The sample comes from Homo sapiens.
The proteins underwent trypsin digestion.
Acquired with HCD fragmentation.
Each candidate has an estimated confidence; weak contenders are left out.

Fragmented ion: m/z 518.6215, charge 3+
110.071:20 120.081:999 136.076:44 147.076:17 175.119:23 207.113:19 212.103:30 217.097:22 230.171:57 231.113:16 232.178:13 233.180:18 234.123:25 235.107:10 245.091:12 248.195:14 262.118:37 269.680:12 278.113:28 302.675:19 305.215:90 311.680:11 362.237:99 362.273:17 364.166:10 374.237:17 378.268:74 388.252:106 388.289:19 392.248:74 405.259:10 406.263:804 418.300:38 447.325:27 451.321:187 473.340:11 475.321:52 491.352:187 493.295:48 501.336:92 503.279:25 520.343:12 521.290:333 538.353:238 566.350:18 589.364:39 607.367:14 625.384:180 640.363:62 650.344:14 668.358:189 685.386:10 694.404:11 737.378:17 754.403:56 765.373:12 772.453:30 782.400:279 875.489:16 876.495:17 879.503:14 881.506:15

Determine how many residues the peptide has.
The peptide has 8 residues.

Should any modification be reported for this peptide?
Yes: a TMTpro tag on the N-terminus and a TMTpro tag on K8.

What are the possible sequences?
{"(tmtpro)-SEFNFSSK(tmtpro)": 0.99}

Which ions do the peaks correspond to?
| m/z | ion |
|---|---|
| 120.08 | immonium F |
| 521.29 | b2 |
| 782.40 | b4 |
| 538.35 | y2 |
| 668.36 | b3 |
| 451.32 | y1 |
| 625.38 | y3 |
| 305.22 | whole tag |
| 392.25 | b1 |
| 640.36 | a3 |
| 754.40 | a4 |
| 493.30 | a2 |
| 262.12 | int FN |
| 772.45 | y4 |
| 503.28 | b2-18 |
| 234.12 | int FN-28 |
| 217.10 | int FS-18 |
| 207.11 | int FS-28 |
| 650.34 | b3-18 |
| 269.68 | y2^2 |
| 765.37 | b4-17 |
| 520.34 | y2-18 |
| 235.11 | int FS |